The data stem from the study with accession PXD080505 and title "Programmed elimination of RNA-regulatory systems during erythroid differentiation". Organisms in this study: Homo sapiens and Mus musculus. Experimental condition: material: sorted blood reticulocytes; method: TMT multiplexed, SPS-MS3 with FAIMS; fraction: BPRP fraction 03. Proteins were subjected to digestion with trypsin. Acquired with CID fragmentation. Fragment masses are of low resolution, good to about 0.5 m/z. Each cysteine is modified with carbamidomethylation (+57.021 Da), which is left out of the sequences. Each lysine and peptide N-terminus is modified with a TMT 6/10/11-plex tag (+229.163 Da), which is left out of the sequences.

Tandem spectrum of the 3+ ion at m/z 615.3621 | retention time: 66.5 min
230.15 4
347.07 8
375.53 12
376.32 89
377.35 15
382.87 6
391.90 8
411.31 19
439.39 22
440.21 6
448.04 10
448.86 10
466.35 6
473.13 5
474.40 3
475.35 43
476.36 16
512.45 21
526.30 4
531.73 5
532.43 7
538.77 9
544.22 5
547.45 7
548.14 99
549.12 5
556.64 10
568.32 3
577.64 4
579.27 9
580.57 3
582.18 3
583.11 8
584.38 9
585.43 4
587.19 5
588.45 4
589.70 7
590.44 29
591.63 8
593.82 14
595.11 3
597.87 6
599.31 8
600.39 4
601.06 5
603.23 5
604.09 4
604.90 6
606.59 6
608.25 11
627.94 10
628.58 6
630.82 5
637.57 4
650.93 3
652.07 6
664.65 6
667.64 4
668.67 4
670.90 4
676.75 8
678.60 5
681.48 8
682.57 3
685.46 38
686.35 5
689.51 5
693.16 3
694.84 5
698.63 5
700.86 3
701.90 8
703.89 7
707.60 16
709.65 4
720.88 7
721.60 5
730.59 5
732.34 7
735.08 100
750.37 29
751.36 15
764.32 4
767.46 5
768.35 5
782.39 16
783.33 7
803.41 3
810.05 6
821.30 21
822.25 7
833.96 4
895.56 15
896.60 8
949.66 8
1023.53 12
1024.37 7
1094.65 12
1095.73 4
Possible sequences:
1) PLQLTLQACDVK (0.99)
Mods: only the fixed ones; Chemical formula: C76[13C]8H144N18[15N]2O23S; Calculated monoisotopic mass: 1843.0643 Da; Error: +0.1 ppm; Matched intensity: 62%; Bonds covered: 9 of 11; Observed mass: 1843.064 Da; Order not shown by the fragments: P1-Q3
Annotation:
| m/z | ion |
|---|---|
| 376.32 | y1 |
| 377.35 | y1 isotope |
| 411.31 | y5²⁺ |
| 439.39 | b6-H2O²⁺ |
| 475.35 | y2 |
| 476.36 | y2 isotope |
| 512.45 | b7²⁺ |
| 538.77 | b8-H2O²⁺ |
| 548.14 | b8²⁺ |
| 568.32 | b3 |
| 590.44 | y3 |
| 591.63 | y3 isotope |
| 627.94 | b9²⁺ |
| 681.48 | b4 |
| 682.57 | b4 isotope |
| 685.46 | b10²⁺ |
| 735.08 | b11²⁺ |
| 750.37 | y4 |
| 751.36 | y4 isotope |
| 782.39 | b5 |
| 783.33 | b5 isotope |
| 821.30 | y5 |
| 822.25 | y5 isotope |
| 895.56 | b6 |
| 896.60 | b6 isotope |
| 1023.53 | b7 |
| 1024.37 | b7 isotope |
| 1094.65 | b8 |
| 1095.73 | b8 isotope |